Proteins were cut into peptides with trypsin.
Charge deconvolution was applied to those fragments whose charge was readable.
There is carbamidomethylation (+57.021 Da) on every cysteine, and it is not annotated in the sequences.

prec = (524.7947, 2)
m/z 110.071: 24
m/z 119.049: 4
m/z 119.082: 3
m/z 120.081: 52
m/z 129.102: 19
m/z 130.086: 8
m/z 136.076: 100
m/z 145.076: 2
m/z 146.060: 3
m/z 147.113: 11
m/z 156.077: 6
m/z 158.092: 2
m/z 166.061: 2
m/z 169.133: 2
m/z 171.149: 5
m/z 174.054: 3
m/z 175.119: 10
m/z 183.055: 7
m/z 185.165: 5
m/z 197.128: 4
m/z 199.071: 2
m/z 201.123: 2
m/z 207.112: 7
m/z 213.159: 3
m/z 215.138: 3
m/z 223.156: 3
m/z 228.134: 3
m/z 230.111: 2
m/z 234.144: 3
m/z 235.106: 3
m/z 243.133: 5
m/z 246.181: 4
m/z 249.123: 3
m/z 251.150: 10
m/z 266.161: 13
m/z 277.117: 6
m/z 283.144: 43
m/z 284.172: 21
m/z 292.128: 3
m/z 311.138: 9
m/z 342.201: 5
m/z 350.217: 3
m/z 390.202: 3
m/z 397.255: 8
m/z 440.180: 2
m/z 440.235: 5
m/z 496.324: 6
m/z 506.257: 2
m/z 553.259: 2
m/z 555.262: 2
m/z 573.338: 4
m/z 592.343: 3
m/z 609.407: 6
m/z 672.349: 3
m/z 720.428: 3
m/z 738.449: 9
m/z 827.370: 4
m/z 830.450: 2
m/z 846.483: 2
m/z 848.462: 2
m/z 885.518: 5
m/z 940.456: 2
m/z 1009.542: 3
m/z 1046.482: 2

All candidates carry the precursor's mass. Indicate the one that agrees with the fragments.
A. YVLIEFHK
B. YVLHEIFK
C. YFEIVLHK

C, which is YFEIVLHK.

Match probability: 0.99
Peak annotations:
147.113,y1+
284.172,y2+
397.255,y3+
496.324,y4+
609.407,y5+
738.449,y6+
885.518,y7+
311.138,b2+
440.180,b3+
553.259,b4+
129.102,y1-H2O+
130.086,y1-NH3+
266.161,y2-H2O+
283.144,a2+
185.165,int(IV-CO)
213.159,int(IV)
215.138,int(EI-CO)
223.156,int(LH-CO)
243.133,int(EI)
249.123,int(FE-CO)
251.150,int(LH)
277.117,int(FE)
342.201,int(EIV)
350.217,int(VLH)
390.202,int(FEI)
110.071,imm(H)
120.081,imm(F)
136.076,imm(Y)